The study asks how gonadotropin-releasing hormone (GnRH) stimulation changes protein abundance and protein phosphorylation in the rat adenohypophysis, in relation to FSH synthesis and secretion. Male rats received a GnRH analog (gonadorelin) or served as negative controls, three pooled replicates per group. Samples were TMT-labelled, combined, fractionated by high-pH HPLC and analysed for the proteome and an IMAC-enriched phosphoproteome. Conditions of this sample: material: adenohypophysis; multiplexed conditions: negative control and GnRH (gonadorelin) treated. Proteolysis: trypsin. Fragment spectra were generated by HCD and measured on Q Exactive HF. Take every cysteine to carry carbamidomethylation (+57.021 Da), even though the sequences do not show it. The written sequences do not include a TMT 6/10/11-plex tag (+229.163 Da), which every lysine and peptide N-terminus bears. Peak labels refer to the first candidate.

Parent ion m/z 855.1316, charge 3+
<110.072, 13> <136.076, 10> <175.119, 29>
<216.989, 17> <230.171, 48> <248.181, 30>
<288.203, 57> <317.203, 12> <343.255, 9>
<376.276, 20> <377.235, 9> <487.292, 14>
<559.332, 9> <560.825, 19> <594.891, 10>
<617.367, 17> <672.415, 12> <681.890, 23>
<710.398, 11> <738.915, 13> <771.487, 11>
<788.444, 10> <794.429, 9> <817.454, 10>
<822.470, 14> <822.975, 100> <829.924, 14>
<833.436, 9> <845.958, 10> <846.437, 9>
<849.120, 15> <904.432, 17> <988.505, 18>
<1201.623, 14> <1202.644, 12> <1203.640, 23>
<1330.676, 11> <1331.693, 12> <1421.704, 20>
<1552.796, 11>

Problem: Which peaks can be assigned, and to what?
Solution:
110.072 → Imm-H
175.119 → y1
230.171 → cleaved tag
487.292 → b4 2+
560.825 → b5 2+
617.367 → b6 2+
681.890 → b7 2+
710.398 → b8 2+
738.915 → b9 2+
788.444 → b10 2+
794.429 → y6
849.120 → parent-H2O 3+
988.505 → y8
1201.623 → y11
1330.676 → y12

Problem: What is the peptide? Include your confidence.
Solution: EKQEFLEGGVGHVEMLFR, probability 99%

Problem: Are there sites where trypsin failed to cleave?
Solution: The missed-cleavage count is 1, with no cut after K2.

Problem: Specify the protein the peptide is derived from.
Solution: WD repeat domain phosphoinositide-interacting protein 3 (Wdr45b, Q2MCP5), residues 45 to 62.